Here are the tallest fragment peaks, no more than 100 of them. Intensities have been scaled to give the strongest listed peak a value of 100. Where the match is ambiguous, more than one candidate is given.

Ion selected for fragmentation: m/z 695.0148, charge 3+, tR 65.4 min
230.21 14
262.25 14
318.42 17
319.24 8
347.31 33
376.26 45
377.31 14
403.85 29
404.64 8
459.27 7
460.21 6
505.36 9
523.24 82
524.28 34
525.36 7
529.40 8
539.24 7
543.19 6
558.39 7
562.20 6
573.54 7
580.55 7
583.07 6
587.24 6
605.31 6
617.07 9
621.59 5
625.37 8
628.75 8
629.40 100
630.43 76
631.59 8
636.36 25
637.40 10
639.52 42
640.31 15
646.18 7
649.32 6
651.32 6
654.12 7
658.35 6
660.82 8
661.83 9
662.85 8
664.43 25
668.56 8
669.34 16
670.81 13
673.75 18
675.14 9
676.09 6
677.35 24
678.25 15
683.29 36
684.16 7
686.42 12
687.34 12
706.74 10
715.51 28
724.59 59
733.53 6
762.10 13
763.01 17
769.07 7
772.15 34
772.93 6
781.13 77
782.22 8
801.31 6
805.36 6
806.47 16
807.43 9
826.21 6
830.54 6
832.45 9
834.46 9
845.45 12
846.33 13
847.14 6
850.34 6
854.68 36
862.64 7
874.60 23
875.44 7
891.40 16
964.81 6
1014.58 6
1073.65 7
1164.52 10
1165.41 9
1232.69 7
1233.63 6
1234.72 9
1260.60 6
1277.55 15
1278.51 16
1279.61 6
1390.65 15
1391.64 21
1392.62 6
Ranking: {"SSGAGGGSGSGGSGSGGLIGLM[+15.9949]K[+229.1629]": "confident, 99%"}
Formula: C80[13C]4H144N25[15N]O33S
Monoisotopic mass: 2082.0214 Da
Precursor mass error: +0.5 ppm
Matched intensity: 48%
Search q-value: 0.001
Measured neutral mass: 2082.023 Da
Order not shown by the fragments: S1-A4, S8-G9, S10-G11, G12-G17
Peak labels:
y2++ 262.25
y4++ 347.31
y1 376.26
y1 13C 377.31
y5++ 403.85
y2-H2O 505.36
y2 523.24
y2 13C 524.28
b8-H2O 543.19
y3 636.36
y3 13C 637.40
b18++ 639.52
y12++ 661.83
a10 677.35
b20-H2O++ 715.51
b20++ 724.59
y14++ 733.53
y15++ or b11 762.10
b21-H2O++ 772.15
b21++ 781.13
b12-H2O 801.31
y16++ 805.36
y5 806.47
y5 13C 807.43
b22-H2O++ 845.45
b22++ 854.68
y18++ 862.64
y19++ 891.40
b17 1164.52
b17 13C 1165.41
b18 1277.55
b19 1390.65

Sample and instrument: The biological source of the sample is Homo sapiens. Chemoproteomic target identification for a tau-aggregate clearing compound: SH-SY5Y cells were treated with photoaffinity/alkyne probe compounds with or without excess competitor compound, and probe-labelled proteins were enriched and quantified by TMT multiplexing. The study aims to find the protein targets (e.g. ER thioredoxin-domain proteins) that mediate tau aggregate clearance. The sample: strain: SH-SY5Y; material: cell lysate; extract: streptavidin enrichment of probe-labelled proteins. The enzyme used for digestion was trypsin. Setup: Orbitrap Fusion Lumos, CID. Fragment masses are of low resolution, good to about 0.5 m/z.